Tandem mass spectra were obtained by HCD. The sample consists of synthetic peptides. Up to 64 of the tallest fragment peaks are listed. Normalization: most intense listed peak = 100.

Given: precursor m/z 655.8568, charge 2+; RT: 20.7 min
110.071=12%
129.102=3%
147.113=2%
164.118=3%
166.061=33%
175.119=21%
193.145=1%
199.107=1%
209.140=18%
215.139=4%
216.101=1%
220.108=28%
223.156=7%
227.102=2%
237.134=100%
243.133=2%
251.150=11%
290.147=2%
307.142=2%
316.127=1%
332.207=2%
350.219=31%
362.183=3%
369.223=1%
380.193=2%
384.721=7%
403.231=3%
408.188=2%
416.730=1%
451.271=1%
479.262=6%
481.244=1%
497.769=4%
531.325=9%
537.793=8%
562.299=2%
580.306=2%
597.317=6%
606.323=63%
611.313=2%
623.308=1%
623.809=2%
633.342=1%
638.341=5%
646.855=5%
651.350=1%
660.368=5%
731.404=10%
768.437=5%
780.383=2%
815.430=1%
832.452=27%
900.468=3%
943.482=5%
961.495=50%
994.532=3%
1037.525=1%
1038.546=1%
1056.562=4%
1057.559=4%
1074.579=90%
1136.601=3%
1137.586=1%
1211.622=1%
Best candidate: VHLETAEKLDR [high]
Modifications: none
Calculated monoisotopic mass: 1309.6990 Da
Matched intensity: 81%
Cleavages seen: 10 of 10
Residues whose order the peaks leave open: none
Matched peaks:
m/z 175.119: y1
m/z 290.147: y2
m/z 403.231: y3
m/z 531.325: y4
m/z 660.368: y5
m/z 731.404: y6
m/z 832.452: y7
m/z 416.730: y7++
m/z 961.495: y8
m/z 1074.579: y9
m/z 537.793: y9++
m/z 606.323: y10++
m/z 237.134: b2
m/z 350.219: b3
m/z 479.262: b4
m/z 580.306: b5
m/z 651.350: b6
m/z 780.383: b7
m/z 1136.601: b10
m/z 815.430: y7-NH3
m/z 943.482: y8-H2O
m/z 1056.562: y9-H2O
m/z 1057.559: y9-NH3
m/z 597.317: y10-H2O++
m/z 332.207: b3-H2O
m/z 562.299: b5-H2O
m/z 209.140: a2
m/z 646.855: precursor-H2O++
m/z 215.139: int(LE-CO)
m/z 223.156: int(HL-CO)
m/z 243.133: int(LE)
m/z 251.150: int(HL)
m/z 362.183: int(HLE-H2O)
m/z 380.193: int(HLE)
m/z 481.244: int(HLET)
m/z 110.071: imm(H)